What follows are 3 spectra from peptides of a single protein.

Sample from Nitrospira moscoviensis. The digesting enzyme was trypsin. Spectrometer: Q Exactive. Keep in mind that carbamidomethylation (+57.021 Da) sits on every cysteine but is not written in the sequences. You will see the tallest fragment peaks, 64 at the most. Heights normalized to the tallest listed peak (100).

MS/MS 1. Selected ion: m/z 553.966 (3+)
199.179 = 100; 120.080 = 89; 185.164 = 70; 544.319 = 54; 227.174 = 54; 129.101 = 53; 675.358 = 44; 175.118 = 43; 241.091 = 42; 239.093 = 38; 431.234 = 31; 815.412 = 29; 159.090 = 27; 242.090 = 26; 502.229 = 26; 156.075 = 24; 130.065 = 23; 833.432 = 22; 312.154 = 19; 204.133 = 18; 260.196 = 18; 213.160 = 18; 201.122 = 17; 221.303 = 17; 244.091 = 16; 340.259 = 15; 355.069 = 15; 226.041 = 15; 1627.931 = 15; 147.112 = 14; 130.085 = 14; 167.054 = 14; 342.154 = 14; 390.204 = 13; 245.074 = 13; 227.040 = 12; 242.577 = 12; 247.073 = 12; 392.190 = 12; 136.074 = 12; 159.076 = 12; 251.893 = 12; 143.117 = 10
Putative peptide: ILILDGAMGTMIQQR
Confidence: near certain, 99%
Peak labels:
- a2, 199.18
- y4, 544.32
- b2, 227.17
- y5, 675.36
- y1, 175.12
- y3, 431.23
- y7-H2O, 815.41
- y7, 833.43
- internal DGA, 244.09
- b3, 340.26

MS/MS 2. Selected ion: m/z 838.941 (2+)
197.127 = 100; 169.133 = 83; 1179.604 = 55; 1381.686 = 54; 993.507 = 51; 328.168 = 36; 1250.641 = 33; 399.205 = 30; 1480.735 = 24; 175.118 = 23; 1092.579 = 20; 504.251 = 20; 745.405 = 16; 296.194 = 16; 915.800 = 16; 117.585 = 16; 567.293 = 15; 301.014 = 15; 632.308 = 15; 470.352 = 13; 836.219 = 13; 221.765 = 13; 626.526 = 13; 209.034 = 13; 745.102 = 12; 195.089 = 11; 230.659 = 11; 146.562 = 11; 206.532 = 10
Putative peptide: VPVMASVTFIQAGSNR
Confidence: near certain, 99%
Peak labels:
- b2, 197.13
- a2, 169.13
- y11, 1179.60
- y13, 1381.69
- y9, 993.51
- internal PVM, 328.17
- y12, 1250.64
- internal PVMA, 399.21
- y14, 1480.74
- y1, 175.12
- y10, 1092.58
- y5, 504.25
- b3, 296.19
- b6-H2O, 567.29
- y6, 632.31

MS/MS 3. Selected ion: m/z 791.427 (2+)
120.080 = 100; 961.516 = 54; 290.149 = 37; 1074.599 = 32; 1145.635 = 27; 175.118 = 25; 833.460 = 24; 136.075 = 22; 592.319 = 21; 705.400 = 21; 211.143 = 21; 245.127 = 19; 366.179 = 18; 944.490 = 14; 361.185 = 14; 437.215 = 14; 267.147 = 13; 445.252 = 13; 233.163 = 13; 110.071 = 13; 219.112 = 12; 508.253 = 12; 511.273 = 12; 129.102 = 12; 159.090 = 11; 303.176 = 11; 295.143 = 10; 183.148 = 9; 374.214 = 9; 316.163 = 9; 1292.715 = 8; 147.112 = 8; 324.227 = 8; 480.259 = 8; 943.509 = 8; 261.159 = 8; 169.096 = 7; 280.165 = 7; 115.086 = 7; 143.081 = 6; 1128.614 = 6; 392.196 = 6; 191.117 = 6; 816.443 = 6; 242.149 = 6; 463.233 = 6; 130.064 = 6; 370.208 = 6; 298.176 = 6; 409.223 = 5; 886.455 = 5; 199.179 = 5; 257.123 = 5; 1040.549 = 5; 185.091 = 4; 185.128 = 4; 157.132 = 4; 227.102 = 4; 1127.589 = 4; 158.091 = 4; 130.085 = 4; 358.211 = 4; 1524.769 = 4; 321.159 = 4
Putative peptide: AAFFAIQQLFAAGAR
Confidence: near certain, 99%
Peak labels:
- immonium F, 120.08
- y9, 961.52
- b3, 290.15
- y10, 1074.60
- y11, 1145.64
- y1, 175.12
- y8, 833.46
- y6, 592.32
- y7, 705.40
- internal AFF, 366.18
- y9-NH3, 944.49
- b4, 437.22
- internal FF-CO, 267.15
- y5, 445.25
- internal LF-CO, 233.16
- internal AF, 219.11
- b5, 508.25
- y3, 303.18
- internal FF, 295.14
- y4, 374.21
- y12, 1292.72
- a5, 480.26
- internal LF, 261.16
- a2, 115.09
- b2, 143.08
- y11-NH3, 1128.61
- internal AF-CO, 191.12
- internal IQ, 242.15
- internal IQQ, 370.21
- a4, 409.22
- internal QQ, 257.12
- internal AI, 185.13
- internal AI-CO, 157.13
- y1-NH3, 158.09

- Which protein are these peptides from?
  Methionine synthase (metH, A0A0K2GCU2).

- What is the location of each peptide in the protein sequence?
  ILILDGAMGTMIQQR (17-31), AAFFAIQQLFAAGAR (192-206), VPVMASVTFIQAGSNR (208-223).

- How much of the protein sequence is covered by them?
  The covered part amounts to 46 of 1232 residues (4%).